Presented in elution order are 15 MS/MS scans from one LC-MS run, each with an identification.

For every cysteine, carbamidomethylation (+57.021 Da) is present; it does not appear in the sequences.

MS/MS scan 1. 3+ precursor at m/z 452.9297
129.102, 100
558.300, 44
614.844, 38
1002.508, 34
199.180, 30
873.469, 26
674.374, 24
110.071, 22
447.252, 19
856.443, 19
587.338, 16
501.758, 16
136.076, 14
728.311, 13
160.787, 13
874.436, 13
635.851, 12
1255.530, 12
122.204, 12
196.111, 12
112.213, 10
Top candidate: KLLEAQSHFRK
Confidence: high
Order taken from the database: A5-Q6, H8-K11
Assignments: 110.071: immonium H; 129.102: y1-H2O; 447.252: parent-NH3^3+; 501.758: y8^2+; 558.300: y9^2+; 587.338: y4; 614.844: y10^2+; 674.374: y5; 856.443: y7-NH3; 873.469: y7; 1002.508: y8

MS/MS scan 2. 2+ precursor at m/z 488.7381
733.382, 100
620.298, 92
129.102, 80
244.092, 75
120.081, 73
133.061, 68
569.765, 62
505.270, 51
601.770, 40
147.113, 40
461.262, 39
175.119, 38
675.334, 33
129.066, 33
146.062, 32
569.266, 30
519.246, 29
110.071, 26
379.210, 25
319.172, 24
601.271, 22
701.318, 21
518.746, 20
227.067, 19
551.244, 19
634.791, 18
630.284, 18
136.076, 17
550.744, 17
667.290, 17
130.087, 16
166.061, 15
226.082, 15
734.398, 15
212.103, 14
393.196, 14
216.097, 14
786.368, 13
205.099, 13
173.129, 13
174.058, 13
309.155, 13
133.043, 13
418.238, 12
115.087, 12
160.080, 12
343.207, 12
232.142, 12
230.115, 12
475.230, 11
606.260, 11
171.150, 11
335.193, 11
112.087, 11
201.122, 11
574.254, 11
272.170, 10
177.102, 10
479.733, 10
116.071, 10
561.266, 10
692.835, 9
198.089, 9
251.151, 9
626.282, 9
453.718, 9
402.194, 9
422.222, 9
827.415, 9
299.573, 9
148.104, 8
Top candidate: DQLDSVSGR
Confidence: high
Order taken from the database: D1-Q2
Assignments: 112.087: immonium R-NH3; 175.119: y1; 216.097: a2; 226.082: b2-H2O; 227.067: b2-NH3; 232.142: y2; 244.092: b2; 319.172: y3; 418.238: y4; 422.222: y8-H2O^2+; 479.733: parent-H2O^2+; 505.270: y5; 620.298: y6; 733.382: y7

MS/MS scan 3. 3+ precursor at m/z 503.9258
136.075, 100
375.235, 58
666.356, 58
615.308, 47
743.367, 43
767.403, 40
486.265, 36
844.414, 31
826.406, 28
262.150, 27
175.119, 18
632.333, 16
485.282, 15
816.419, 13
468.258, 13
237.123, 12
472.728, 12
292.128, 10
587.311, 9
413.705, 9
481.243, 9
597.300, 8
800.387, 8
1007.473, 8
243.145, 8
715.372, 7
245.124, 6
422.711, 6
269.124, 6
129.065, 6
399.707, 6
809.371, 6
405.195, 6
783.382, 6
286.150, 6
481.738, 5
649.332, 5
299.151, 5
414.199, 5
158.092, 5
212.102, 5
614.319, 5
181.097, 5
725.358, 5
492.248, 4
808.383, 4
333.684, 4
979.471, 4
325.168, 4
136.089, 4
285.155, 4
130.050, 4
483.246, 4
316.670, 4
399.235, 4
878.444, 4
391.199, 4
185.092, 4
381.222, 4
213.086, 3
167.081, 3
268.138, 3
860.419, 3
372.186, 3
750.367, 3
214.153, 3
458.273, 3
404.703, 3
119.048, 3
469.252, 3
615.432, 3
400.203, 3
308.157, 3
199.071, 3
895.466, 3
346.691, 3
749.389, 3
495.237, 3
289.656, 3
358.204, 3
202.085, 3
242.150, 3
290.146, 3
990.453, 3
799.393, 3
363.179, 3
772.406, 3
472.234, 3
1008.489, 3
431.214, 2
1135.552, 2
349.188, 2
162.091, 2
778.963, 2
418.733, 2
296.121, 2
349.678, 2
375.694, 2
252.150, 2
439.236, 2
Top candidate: ERISEQTYQLSR
Confidence: high
Order taken from the database: E1-R2
Assignments: 136.075: immonium Y; 158.092: y1-NH3; 175.119: y1; 214.153: internal-QL-CO; 242.150: internal-QL; 243.145: y4-H2O^2+; 245.124: y2-NH3; 252.150: y4^2+; 262.150: y2; 268.138: b2-H2O; 269.124: b2-NH3; 286.150: b2; 292.128: internal-YQ; 299.151: b5-H2O^2+; 308.157: b5^2+; 325.168: y5-NH3^2+; 333.684: y5^2+; 358.204: y3-NH3; 363.179: b6-H2O^2+; 372.186: b6^2+; 375.235: y3; 375.694: y6-NH3^2+; 381.222: b3-H2O; 399.235: b3; 413.705: b7-H2O^2+; 414.199: b7-NH3^2+; 422.711: b7^2+; 458.273: a4; 468.258: b4-H2O; 485.282: y4-H2O; 486.265: b4; 495.237: b8-H2O^2+; 587.311: a5; 597.300: b5-H2O; 615.308: b5; 649.332: y5-NH3; 666.356: y5; 715.372: a6; 725.358: b6-H2O; 743.367: b6; 749.389: y6-H2O; 767.403: y6; 816.419: a7; 826.406: b7-H2O; 844.414: b7; 895.466: y7; 990.453: b8-NH3; 1007.473: b8

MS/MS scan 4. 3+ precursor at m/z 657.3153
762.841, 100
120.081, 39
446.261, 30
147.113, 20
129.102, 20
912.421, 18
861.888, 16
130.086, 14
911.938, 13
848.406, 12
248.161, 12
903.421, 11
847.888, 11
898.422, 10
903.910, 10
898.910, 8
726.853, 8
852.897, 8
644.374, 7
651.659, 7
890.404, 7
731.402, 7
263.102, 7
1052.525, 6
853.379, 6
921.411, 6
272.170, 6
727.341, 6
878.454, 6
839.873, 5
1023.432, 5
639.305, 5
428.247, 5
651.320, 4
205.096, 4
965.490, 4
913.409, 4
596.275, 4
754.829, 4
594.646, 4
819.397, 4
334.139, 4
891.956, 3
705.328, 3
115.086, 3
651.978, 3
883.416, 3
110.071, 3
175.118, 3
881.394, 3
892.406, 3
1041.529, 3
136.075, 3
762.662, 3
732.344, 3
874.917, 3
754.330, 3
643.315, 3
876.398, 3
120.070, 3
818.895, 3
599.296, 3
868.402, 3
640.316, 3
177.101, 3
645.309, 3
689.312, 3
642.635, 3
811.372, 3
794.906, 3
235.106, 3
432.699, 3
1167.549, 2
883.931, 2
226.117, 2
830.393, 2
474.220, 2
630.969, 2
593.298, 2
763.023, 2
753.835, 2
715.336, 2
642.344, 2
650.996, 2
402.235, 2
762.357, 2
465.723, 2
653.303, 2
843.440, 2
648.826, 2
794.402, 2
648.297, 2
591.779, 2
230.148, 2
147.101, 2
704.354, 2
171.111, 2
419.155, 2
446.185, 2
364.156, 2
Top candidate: FGEIRECMVMRDPTTK
Confidence: high
Order taken from the database: R5-C7, V9-R11
Assignments: 120.081: immonium F; 129.102: y1-H2O; 130.086: y1-NH3; 147.113: y1; 177.101: a2; 205.096: b2; 230.148: y2-H2O; 248.161: y2; 334.139: b3; 428.247: y4-H2O; 446.185: internal-REC; 446.261: y4; 651.320: parent-H2O^3+; 651.659: parent-H2O^3+ iso1; 705.328: b11^2+; 715.336: b6-NH3; 753.835: b12-H2O^2+; 754.330: b12-NH3^2+; 754.829: b12-NH3^2+ iso1; 762.357: y12^2+; 762.841: b12^2+; 811.372: b13^2+; 818.895: y13^2+; 819.397: y13^2+ iso1; 852.897: b14-H2O^2+; 853.379: b14-NH3^2+; 861.888: b14^2+; 874.917: y14-NH3^2+; 883.416: y14^2+; 892.406: b7; 903.421: b15-H2O^2+; 903.910: b15-NH3^2+; 911.938: y15^2+; 912.421: b15^2+; 1023.432: b8

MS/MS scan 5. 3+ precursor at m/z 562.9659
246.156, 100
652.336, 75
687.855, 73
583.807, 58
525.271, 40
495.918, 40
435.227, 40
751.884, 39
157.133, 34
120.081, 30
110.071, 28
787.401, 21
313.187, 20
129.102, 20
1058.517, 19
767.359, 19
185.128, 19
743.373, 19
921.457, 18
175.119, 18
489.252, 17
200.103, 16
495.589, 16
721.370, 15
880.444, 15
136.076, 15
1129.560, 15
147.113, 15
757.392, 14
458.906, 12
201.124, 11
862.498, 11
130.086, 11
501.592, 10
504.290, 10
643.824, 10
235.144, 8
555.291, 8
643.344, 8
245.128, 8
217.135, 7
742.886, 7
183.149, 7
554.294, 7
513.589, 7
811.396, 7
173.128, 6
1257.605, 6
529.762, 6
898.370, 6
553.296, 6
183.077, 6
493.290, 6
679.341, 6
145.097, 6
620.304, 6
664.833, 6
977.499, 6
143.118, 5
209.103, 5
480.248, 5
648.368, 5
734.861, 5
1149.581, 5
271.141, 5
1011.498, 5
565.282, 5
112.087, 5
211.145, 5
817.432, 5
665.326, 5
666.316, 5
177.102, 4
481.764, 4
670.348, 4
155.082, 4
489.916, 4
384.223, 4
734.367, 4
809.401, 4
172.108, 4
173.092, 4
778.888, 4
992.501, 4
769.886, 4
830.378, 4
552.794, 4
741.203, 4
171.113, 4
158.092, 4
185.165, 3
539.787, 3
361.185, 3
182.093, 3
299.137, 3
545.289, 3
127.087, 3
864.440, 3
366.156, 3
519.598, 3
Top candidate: LAQAHGFQGFLRDAR
Confidence: high
Order taken from the database: Q8-R12
Assignments: 110.071: immonium H; 112.087: immonium R-NH3; 120.081: immonium F; 157.133: a2; 158.092: y1-NH3; 172.108: internal-AQ-CO; 175.119: y1; 185.128: b2; 200.103: internal-AQ; 209.103: internal-AH; 246.156: y2; 271.141: internal-AQA; 313.187: b3; 361.185: y3; 384.223: b4; 458.906: y12^3+; 481.764: y8^2+; 501.592: y13^3+; 525.271: y14^3+; 555.291: y9^2+; 583.807: y10^2+; 643.824: y11-NH3^2+; 652.336: y11^2+; 679.341: y12-NH3^2+; 687.855: y12^2+; 721.370: b13^2+; 743.373: y13-NH3^2+; 751.884: y13^2+; 778.888: y14-NH3^2+; 787.401: y14^2+; 817.432: y7-NH3; 1149.581: y10-NH3

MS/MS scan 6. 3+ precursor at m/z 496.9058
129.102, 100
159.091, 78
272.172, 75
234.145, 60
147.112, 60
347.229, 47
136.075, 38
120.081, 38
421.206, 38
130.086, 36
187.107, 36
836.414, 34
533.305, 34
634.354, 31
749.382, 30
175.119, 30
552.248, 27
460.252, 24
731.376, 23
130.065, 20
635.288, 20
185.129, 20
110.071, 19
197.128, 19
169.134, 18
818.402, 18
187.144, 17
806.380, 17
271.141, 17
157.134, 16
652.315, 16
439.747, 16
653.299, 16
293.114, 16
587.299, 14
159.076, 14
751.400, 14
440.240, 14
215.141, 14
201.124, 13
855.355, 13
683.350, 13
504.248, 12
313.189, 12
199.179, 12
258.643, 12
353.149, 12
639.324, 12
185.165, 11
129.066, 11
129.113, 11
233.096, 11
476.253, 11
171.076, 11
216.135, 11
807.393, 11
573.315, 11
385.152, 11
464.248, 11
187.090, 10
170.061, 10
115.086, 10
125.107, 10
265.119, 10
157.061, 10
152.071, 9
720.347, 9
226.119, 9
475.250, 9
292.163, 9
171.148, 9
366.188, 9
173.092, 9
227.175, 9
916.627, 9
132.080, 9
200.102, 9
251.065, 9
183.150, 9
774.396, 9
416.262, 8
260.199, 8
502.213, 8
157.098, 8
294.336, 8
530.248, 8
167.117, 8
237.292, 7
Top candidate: KYEMTSDTWLSK
Confidence: high
Order taken from the database: K1-Y2
Assignments: 129.102: y1-H2O; 130.086: y1-NH3; 136.075: immonium Y; 147.112: y1; 159.091: immonium W; 216.135: y2-H2O; 234.145: y2; 258.643: y4-NH3^2+; 292.163: b2; 347.229: y3; 366.188: y6-H2O^2+; 421.206: b3; 533.305: y4; 552.248: b4; 634.354: y5; 635.288: b5-H2O; 653.299: b5; 731.376: y6-H2O; 749.382: y6; 818.402: y7-H2O; 836.414: y7; 855.355: b7

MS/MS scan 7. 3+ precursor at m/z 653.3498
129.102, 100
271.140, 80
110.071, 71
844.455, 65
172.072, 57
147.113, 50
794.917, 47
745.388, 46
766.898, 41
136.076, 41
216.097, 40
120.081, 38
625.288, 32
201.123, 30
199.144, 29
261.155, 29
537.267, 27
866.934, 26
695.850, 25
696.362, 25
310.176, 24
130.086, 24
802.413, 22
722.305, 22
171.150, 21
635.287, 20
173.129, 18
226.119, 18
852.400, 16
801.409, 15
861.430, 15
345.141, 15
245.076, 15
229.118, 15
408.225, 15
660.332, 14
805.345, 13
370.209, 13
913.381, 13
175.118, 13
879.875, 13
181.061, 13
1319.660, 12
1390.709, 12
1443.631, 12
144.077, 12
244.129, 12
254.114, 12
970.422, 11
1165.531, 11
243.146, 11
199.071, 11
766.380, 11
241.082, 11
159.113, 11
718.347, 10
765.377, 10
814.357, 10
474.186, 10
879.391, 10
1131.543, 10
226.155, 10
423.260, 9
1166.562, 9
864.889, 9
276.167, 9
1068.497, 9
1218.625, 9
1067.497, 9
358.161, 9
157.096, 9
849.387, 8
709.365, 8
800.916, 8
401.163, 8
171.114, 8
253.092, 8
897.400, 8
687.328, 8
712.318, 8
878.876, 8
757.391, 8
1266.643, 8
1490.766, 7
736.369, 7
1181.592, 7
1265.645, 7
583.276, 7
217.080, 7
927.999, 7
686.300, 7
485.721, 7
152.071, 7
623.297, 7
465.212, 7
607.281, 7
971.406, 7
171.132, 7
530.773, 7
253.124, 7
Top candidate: NGVVVVATSNRPPEDLYK
Confidence: high
Order taken from the database: N1-G2, T8-R11, P12-D15
Assignments: 129.102: y1-H2O; 130.086: y1-NH3; 136.076: immonium Y; 144.077: a2; 147.113: y1; 172.072: b2; 243.146: a3; 254.114: b3-NH3; 271.140: b3; 310.176: y2; 358.161: internal-EDL; 370.209: b4; 423.260: y3; 660.332: y11^2+; 695.850: y12^2+; 745.388: y13^2+; 794.917: y14^2+; 844.455: y15^2+; 861.430: y7; 1319.660: y11; 1390.709: y12

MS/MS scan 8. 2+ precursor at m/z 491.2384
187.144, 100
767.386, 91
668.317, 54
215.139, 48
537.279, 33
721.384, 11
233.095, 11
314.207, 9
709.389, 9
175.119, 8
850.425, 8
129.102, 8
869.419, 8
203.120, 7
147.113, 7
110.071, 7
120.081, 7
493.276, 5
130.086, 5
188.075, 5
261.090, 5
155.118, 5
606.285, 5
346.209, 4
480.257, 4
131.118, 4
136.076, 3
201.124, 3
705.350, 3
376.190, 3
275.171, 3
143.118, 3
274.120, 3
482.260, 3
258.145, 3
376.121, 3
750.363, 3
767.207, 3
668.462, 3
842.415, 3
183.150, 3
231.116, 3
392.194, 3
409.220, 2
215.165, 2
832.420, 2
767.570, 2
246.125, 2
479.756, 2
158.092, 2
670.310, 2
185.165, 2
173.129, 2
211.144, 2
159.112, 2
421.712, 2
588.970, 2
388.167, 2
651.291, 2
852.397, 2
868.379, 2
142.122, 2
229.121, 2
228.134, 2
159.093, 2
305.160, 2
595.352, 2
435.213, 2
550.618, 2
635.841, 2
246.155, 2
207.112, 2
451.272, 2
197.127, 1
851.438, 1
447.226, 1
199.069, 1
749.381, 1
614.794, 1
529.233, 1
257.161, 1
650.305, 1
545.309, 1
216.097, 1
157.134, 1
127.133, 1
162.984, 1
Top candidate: MEDIFAQK
Confidence: fairly high
Order taken from the database: none
Assignments: 120.081: immonium F; 129.102: y1-H2O; 130.086: y1-NH3; 147.113: y1; 233.095: a2; 257.161: y2-H2O; 258.145: y2-NH3; 261.090: b2; 275.171: y2; 346.209: y3; 376.121: b3; 493.276: y4; 721.384: y6; 832.420: y7-H2O; 850.425: y7

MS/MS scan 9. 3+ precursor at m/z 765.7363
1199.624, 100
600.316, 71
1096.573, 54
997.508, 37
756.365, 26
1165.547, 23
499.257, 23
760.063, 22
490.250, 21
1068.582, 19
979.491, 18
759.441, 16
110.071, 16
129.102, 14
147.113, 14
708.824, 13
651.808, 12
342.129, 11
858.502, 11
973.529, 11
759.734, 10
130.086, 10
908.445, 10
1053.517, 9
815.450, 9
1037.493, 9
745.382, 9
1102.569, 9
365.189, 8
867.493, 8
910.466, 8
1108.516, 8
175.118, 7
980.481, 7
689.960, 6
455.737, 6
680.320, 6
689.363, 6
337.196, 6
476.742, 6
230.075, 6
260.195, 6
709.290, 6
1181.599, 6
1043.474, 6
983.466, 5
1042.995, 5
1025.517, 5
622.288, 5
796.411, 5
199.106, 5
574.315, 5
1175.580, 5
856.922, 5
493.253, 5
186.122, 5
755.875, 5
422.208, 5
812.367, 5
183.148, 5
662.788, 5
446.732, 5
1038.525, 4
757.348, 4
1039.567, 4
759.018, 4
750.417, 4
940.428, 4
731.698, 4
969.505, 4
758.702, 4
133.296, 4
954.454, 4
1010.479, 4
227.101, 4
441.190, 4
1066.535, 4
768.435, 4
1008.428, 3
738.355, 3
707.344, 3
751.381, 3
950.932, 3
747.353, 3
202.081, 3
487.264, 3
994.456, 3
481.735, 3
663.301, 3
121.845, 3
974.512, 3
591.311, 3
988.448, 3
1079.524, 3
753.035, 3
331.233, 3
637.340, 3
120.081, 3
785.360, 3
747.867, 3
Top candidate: NDIRPLSNSVPEDVGKADQLK
Confidence: high
Order taken from the database: N1-D2, I3-R4, P5-N8, G15-K16, A17-Q19
Assignments: 129.102: y1-H2O; 130.086: y1-NH3; 147.113: y1; 186.122: internal-GK; 199.106: internal-PE-CO; 202.081: a2; 227.101: internal-PE; 230.075: b2; 260.195: y2; 342.129: internal-PED; 446.732: b8-H2O^2+; 455.737: b8^2+; 487.264: y9^2+; 490.250: b9-H2O^2+; 499.257: b4; 574.315: y5; 591.311: y11-H2O^2+; 600.316: y11^2+; 759.441: y7; 759.734: parent-H2O^3+; 760.063: parent-NH3^3+; 858.502: y8; 910.466: b8; 969.505: a9; 973.529: y9; 979.491: b9-H2O; 980.481: b9-NH3; 997.508: b9; 1066.535: b20-NH3^2+; 1068.582: a10; 1096.573: b10; 1102.569: y10; 1181.599: y11-H2O; 1199.624: y11

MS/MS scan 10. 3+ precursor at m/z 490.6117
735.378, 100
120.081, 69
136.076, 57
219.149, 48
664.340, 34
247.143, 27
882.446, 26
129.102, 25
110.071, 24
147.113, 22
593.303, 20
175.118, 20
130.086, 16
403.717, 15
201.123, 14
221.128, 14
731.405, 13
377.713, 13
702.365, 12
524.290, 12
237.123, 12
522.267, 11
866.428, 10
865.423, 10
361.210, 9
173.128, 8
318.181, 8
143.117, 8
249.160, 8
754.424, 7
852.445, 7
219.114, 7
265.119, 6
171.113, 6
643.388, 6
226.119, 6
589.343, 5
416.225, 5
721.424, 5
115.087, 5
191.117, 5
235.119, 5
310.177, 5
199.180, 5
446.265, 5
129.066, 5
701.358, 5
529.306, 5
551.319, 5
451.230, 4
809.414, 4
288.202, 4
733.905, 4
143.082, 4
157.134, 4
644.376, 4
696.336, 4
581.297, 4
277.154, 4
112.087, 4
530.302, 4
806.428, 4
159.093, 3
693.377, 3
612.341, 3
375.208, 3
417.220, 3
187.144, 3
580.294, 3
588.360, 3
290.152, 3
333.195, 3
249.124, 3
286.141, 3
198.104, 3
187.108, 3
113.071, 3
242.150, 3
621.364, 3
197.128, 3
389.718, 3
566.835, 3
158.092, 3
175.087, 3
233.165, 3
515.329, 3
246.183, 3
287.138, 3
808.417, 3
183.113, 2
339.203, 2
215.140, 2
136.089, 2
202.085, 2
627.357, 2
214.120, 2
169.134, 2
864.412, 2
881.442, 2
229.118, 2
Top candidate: DLLRNHGIAGLYK
Confidence: high
Order taken from the database: D1-L2, L3-N5, A9-G10
Assignments: 110.071: immonium H; 112.087: immonium R-NH3; 129.102: y1-H2O; 130.086: y1-NH3; 136.076: immonium Y; 147.113: y1; 201.123: a2; 229.118: b2; 242.150: internal-GIA; 310.177: y2; 361.210: y7^2+; 375.208: b6^2+; 403.717: b7^2+; 524.290: b10^2+; 551.319: y5; 612.341: b5; 621.364: y11^2+; 721.424: y7; 731.405: b6-H2O; 806.428: b7

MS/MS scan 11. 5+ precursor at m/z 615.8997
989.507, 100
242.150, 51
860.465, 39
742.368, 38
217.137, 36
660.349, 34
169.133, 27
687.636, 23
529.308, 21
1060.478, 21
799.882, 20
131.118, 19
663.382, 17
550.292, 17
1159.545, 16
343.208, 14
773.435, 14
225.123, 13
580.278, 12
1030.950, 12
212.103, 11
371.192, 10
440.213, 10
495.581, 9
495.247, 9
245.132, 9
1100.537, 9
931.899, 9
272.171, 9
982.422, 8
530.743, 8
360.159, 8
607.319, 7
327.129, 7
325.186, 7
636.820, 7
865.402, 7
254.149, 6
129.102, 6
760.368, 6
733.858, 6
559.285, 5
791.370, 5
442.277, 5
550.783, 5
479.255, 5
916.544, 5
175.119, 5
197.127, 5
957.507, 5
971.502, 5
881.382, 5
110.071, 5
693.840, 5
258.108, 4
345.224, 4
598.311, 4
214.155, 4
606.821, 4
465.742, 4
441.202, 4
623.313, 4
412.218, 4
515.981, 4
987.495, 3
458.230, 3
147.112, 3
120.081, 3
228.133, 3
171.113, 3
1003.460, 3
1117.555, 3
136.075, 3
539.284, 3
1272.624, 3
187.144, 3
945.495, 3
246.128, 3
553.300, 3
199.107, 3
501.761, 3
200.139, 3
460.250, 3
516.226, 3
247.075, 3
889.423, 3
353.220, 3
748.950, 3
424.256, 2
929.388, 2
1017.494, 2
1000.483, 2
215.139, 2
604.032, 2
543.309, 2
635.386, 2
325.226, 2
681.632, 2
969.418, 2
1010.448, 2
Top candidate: HLEGLLPVGVPTTDTQRTEDTQHCGEGK
Confidence: fairly high
Order taken from the database: H1-L5, P7-V10, D14-G27
Assignments: 110.071: immonium H; 129.102: y1-H2O; 147.112: y1; 550.292: b5; 635.386: a6; 663.382: b6; 687.636: y18^3+; 881.382: y15^2+; 931.899: y16^2+; 982.422: y17^2+; 1030.950: y18^2+
Another precursor seems to contribute: IMDPNIVGNEHYDVAR (3+, m/z 614.96): 175.119: y1; 245.132: b2; 345.224: y3; 360.159: b3; 460.250: y4; 623.313: y5; 760.368: y6; 1003.460: y8; 1060.478: y9; 1159.545: y10; 1272.624: y11

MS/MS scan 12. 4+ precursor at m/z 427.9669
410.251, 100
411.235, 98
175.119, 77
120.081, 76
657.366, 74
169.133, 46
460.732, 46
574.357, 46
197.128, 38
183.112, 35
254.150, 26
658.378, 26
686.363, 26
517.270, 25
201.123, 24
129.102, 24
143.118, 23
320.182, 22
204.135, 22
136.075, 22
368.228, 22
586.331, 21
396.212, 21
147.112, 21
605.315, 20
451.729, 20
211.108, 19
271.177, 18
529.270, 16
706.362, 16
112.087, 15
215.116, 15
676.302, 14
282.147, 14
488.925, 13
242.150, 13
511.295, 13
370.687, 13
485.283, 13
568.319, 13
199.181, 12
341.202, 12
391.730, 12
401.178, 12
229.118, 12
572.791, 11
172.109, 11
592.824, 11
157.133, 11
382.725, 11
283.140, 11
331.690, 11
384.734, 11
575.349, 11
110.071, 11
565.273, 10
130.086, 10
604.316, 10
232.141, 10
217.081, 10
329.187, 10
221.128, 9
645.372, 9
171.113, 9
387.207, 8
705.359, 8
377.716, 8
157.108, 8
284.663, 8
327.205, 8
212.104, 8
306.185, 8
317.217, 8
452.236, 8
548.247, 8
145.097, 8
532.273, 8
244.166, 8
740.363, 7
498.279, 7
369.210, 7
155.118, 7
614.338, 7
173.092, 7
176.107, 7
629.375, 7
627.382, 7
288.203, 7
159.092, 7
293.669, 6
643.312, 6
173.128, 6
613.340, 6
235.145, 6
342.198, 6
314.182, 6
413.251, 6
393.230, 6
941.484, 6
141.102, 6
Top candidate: DERFQLEEFSPRR
Confidence: high
Order taken from the database: D1-E2, F9-R12
Assignments: 112.087: immonium R-NH3; 120.081: immonium F; 157.108: y1-H2O; 175.119: y1; 217.081: a2; 331.690: y5^2+; 387.207: y6-H2O^2+; 396.212: y6^2+; 401.178: b3; 451.729: y7-H2O^2+; 460.732: y7^2+; 488.925: y11^3+; 498.279: y4-NH3; 517.270: y8^2+; 548.247: b4; 572.791: y9-NH3^2+; 676.302: b5

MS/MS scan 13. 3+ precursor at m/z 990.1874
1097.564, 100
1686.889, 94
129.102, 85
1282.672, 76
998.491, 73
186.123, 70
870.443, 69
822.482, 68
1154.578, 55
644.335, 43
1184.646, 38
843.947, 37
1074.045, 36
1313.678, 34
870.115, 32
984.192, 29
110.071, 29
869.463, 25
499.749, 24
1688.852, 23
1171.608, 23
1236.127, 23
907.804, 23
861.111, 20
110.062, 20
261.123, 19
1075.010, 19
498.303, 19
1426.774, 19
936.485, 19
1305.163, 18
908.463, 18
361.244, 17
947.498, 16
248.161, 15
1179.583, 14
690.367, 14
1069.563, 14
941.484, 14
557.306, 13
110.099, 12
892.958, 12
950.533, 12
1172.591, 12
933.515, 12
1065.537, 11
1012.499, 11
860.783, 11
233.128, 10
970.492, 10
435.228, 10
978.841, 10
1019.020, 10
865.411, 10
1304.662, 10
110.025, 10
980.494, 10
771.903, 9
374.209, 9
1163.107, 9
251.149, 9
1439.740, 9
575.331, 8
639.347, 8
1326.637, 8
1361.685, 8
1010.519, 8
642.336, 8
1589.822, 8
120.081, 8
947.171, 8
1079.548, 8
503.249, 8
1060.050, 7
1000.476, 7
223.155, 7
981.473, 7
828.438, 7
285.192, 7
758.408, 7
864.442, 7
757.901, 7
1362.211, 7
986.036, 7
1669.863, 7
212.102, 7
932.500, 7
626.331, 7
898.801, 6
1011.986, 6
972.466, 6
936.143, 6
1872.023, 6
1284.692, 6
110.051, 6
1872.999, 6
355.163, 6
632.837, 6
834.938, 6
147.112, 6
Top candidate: ERLSASPQEVGKPYLESFQPNLHITK
Confidence: high
Order taken from the database: R2-A5, P7-Q8, P20-N21
Assignments: 110.071: immonium H; 120.081: immonium F; 129.102: y1-H2O; 147.112: y1; 186.123: internal-GK; 212.102: internal-PN; 223.155: internal-LH-CO; 233.128: internal-PY-CO; 248.161: y2; 251.149: internal-LH; 261.123: internal-PY; 285.192: internal-VGK; 355.163: internal-PQE; 361.244: y3; 374.209: internal-PYL; 435.228: b8^2+; 498.303: y4; 499.749: b9^2+; 503.249: internal-PYLE; 557.306: b5; 575.331: internal-PNLHI; 626.331: b6-H2O; 632.837: b12-H2O^2+; 639.347: internal-PQEVGK; 644.335: b6; 690.367: b13^2+; 771.903: b14^2+; 822.482: y7; 828.438: b15^2+; 834.938: y14-H2O^2+; 843.947: y14^2+; 869.463: b8; 892.958: b16^2+; 933.515: y8-NH3; 936.485: b17^2+; 947.171: y25^3+; 947.498: y25^3+ iso1; 950.533: y8; 970.492: a9; 980.494: b9-H2O; 981.473: b9-NH3; 984.192: parent-H2O^3+; 986.036: y17^2+; 998.491: b9; 1065.537: b19-NH3^2+; 1069.563: a10; 1074.045: b19^2+; 1079.548: b10-H2O; 1097.564: b10; 1154.578: b11; 1163.107: y20^2+; 1179.583: b21^2+; 1184.646: y10; 1236.127: b22^2+; 1282.672: b12; 1304.662: b23^2+; 1305.163: b23^2+ iso1; 1313.678: y11; 1426.774: y12; 1589.822: y13; 1669.863: y14-NH3; 1686.889: y14; 1872.023: y16

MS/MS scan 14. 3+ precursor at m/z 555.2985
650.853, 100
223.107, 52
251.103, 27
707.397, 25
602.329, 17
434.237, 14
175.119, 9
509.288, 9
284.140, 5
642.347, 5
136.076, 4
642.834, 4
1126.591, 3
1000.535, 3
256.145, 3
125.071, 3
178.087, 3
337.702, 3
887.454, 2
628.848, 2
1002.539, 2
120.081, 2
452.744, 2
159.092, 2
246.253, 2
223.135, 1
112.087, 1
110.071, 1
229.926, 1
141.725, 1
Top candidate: SYLPWLTERLTER
Confidence: high
Order taken from the database: S1-Y2, T7-E8, R9-E12
Assignments: 112.087: immonium R-NH3; 136.076: immonium Y; 159.092: immonium W; 175.119: y1; 223.107: a2; 251.103: b2; 256.145: internal-PW-CO; 284.140: internal-PW; 337.702: y5^2+; 434.237: y10^3+; 452.744: y7^2+; 509.288: y8^2+; 602.329: y9^2+; 642.347: y10-NH3^2+; 650.853: y10^2+; 707.397: y11^2+; 887.454: y7-NH3; 1000.535: y8-NH3

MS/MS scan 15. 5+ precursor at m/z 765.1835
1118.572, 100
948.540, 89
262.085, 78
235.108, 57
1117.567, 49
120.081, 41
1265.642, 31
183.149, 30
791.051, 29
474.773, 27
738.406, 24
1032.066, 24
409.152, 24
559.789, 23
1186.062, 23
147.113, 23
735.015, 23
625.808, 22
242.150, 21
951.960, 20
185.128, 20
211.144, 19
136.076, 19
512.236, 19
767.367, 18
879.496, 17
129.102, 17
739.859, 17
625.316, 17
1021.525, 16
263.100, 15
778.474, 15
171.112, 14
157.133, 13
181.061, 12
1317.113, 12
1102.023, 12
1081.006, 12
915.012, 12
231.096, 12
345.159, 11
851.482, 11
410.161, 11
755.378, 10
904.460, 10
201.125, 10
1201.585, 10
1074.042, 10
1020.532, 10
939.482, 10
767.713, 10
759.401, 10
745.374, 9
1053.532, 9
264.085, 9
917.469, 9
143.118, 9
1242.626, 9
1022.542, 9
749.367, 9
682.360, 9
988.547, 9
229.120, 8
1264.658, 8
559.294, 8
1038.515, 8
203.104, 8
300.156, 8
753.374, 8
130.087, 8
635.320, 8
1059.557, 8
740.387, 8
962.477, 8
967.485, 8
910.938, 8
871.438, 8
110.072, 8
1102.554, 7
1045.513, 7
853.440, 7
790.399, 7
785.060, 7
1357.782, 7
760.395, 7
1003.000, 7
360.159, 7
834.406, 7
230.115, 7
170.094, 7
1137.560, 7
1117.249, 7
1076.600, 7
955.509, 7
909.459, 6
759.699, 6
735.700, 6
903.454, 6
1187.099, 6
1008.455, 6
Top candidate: DFPIANGDRQSPVDIDTATAQHDPALQPLLISYDK
Confidence: fairly high
Order taken from the database: D1-F2, A5-Q10, S11-A18, T19-D23, P24-A25, S32-D34
Assignments: 110.072: immonium H; 120.081: immonium F; 129.102: y1-H2O; 130.087: y1-NH3; 136.076: immonium Y; 147.113: y1; 235.108: a2; 263.100: b2; 360.159: b3; 474.773: y8^2+; 512.236: y4; 625.316: y5; 738.406: y6; 851.482: y7; 903.454: y25^3+; 948.540: y8; 955.509: y17^2+; 1059.557: y9-NH3; 1076.600: y9; 1117.249: y31^3+; 1317.113: b25^2+; 1357.782: y12

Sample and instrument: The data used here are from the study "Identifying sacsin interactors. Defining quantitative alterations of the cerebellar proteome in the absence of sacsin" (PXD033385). The study's record names Homo sapiens and Mus musculus. Sample conditions: strain: C57BL/6; material: cerebellum; genotype: wild type; extract: whole tissue lysate (8 M urea); method: Orbitrap Exploris 480. Proteins were proteolysed with trypsin. Fragmentation used: HCD.